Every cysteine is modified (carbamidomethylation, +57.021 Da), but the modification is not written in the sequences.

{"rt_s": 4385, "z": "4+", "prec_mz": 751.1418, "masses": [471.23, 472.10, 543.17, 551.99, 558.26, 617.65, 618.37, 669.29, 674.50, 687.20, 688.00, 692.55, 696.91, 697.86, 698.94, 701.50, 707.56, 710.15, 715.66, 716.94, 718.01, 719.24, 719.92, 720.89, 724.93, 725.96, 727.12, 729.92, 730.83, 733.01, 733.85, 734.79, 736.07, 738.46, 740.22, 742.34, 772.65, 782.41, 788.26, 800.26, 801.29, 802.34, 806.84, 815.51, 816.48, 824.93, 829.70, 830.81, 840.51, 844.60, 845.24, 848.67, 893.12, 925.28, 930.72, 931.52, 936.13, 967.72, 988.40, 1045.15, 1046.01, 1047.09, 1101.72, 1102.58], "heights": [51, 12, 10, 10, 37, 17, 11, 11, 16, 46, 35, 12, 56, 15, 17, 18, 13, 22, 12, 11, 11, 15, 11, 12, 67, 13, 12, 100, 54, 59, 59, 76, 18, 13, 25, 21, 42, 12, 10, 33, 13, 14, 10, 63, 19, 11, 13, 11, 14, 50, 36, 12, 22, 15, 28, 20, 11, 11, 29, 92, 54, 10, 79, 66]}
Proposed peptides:
* VLLSVGGDADKEEEQKYNLLLESPQAR 99%
Modified residues: none
Molecular formula: C130H213N35O46
Calculated monoisotopic mass: 3000.5404 Da
Mass error: -0.8 ppm
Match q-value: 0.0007
Protein: Imaginal disc growth factor (Q6IWP3)
Residues whose order the peaks leave open: V1-E13, E14-N18, P24-R27
Annotated peaks: 471.23 = y4, 558.26 = y5, 687.20 = y6, 800.26 = y7, 845.24 = y14^2, 988.40 = b18^2, 1045.15 = b19^2, 1101.72 = b20^2, 734.79 = b20^3, 772.65 = b21^3, 815.51 = b22^3, 669.29 = y6-H2O, 472.10 = y4 13C, 801.29 = y7 13C

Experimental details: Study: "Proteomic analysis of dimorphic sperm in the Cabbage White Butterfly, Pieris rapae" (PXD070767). The analysed material came from Pieris rapae rapae. Sperm from ejaculatory duct separated by panning in PBS with protease inhibitor, pelleted; tryptic peptides on 50 cm PepMap C18, 240 min gradient, Orbitrap Fusion Lumos DDA positive mode, CID MS2; label-free quantification in Proteome Discoverer 2.4. Experimental condition: health: wild-caught adult male. The proteins were cleaved with trypsin. Instrument: Orbitrap Fusion Lumos (fragmentation by CID). MS2 resolution: low (0.5 m/z tolerance).